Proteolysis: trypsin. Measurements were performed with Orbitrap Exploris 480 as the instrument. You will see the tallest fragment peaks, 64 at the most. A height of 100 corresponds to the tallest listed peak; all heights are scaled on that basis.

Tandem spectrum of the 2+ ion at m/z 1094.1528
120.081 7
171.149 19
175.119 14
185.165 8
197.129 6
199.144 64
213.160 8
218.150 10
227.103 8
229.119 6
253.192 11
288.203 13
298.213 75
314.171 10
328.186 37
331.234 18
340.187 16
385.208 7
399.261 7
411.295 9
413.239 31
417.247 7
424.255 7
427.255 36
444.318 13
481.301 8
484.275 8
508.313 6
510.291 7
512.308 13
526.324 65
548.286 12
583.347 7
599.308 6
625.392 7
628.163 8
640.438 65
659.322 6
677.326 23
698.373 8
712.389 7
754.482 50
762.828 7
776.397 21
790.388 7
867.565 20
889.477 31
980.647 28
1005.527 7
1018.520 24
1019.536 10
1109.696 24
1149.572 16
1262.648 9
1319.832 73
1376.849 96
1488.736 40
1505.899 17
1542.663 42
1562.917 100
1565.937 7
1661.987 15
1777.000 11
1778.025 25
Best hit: VVVIDVGEGPIELINPVIIAK
How sure: tentative, 50%
Not ruled out: VVVIDVGEGPLELINPVIIAK - tentative, 50%
These differ only by I and L, which have the same mass.
Observed mass: 2186.291 Da
Labelled peaks for the leading candidate: a2 171.149, int(VI-CO) 185.165, int(PV) 197.129, b2 199.144, int(VI) 213.160, y2 218.150, int(ID) 229.119, b3 298.213, int(VID) 328.186, y3 331.234, int(PIE) 340.187, int(IDVG) 385.208, b4 411.295, int(INPV) 424.255, int(VVID) 427.255, y4 444.318, b5-H2O 508.313, b5 526.324, b6 625.392, y6 640.438, y7 754.482, y8 867.565, y9 980.647, y10 1109.696, y12 1319.832, y13 1376.849, y14 1505.899, y15 1562.917, y16 1661.987, y17 1777.000